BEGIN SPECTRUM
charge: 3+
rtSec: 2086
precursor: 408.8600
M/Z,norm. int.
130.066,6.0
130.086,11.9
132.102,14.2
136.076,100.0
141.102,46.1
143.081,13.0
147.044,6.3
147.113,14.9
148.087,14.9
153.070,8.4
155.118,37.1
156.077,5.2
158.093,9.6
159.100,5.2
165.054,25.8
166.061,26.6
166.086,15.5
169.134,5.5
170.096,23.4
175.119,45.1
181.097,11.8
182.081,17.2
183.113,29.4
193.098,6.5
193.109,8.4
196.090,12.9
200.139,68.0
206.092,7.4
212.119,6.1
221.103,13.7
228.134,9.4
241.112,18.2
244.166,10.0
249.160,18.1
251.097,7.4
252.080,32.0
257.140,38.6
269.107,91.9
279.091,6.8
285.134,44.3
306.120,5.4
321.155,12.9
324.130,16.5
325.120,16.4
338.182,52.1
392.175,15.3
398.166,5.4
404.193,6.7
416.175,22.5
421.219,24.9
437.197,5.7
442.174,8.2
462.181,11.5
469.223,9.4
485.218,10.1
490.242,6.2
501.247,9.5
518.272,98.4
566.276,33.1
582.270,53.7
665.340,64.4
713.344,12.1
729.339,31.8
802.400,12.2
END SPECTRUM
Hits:
1. NIMHFPM[Oxidation]YR: uncertain
2. NIM[Oxidation]HFPMYR: uncertain
The doubt is over which residue is modified.
Species: Equus caballus
Measured neutral mass: 1223.558 Da
Marked peaks, taking the likeliest candidate: 136.076: Y immonium; 518.272: y4-CH4SO; 200.139: a2; 665.340: y5-CH4SO; 582.270: y4; 338.182: y2; 175.119: y1; 729.339: y5; 421.219: y3-CH4SO; 416.175: int MHF; 321.155: y2-NH3; 802.400: y6-CH4SO; 485.218: y3; 158.093: y1-NH3; 228.134: b2

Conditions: The sample was sourced from Equus caballus. Experimental condition: material: synovial fluid; health: osteochondrosis; extract: ProteoMiner low-abundance protein enrichment, on-bead tryptic digest. Proteolysis was carried out with trypsin. The mass spectrometer used for acquisition was Q Exactive.